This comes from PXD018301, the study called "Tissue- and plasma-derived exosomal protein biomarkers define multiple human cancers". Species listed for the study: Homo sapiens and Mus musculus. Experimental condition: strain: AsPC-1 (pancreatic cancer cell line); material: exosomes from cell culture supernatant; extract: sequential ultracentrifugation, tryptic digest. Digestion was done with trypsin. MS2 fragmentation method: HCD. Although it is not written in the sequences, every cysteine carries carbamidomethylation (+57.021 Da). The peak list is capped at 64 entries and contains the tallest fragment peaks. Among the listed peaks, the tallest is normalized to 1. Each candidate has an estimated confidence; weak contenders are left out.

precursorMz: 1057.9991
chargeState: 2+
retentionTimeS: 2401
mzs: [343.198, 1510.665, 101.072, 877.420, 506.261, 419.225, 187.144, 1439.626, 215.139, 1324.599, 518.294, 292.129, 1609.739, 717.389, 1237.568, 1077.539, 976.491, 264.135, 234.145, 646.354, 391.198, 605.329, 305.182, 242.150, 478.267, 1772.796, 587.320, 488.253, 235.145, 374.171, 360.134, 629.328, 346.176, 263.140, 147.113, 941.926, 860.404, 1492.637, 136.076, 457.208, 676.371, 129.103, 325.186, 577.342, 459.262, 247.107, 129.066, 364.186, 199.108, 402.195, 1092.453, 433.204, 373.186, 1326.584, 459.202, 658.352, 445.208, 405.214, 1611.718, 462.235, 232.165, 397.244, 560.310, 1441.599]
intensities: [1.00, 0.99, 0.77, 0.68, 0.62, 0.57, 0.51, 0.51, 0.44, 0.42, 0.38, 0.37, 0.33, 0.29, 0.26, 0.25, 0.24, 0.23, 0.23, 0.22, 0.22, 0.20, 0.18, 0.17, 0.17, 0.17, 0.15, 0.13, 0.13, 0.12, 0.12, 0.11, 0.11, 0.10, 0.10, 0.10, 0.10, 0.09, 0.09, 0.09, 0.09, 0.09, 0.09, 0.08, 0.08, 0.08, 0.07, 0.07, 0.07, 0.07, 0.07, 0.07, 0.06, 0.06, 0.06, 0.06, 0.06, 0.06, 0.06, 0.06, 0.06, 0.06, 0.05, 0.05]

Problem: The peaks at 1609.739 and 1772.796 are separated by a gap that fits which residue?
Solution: gap=163.057; residue=tyrosine (Y); residue mass=163.063

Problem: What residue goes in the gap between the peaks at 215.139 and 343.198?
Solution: With a residue mass of 128.059, glutamine (Q) matches the gap of 128.059.

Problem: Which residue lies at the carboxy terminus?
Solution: Residue: lysine (K).

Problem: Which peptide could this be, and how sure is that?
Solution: TLQYVADSCTVCAQVNASK (99%)

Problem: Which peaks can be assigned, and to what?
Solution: 147.113 -> y1; 234.145 -> y2; 305.182 -> y3; 419.225 -> y4; 518.294 -> y5; 646.354 -> y6; 717.389 -> y7; 877.420 -> y8; 976.491 -> y9; 1077.539 -> y10; 1237.568 -> y11; 1324.599 -> y12; 1439.626 -> y13; 1510.665 -> y14; 1609.739 -> y15; 1772.796 -> y16; 215.139 -> b2; 343.198 -> b3; 506.261 -> b4; 605.329 -> b5; 676.371 -> b6; 129.103 -> y1-18; 402.195 -> y4-17; 629.328 -> y6-17; 941.926 -> y17-18(2+); 325.186 -> b3-18; 488.253 -> b4-18; 587.320 -> b5-18; 658.352 -> b6-18; 187.144 -> a2; 478.267 -> a4; 235.145 -> internal-YV-28; 242.150 -> internal-LQ; 263.140 -> internal-YV; 264.135 -> internal-QY-28; 292.129 -> internal-QY; 360.134 -> internal-CAQ; 391.198 -> internal-QYV; 405.214 -> internal-LQY; 459.202 -> internal-VCAQ; 462.235 -> internal-QYVA; 101.072 -> immonium Q; 136.076 -> immonium Y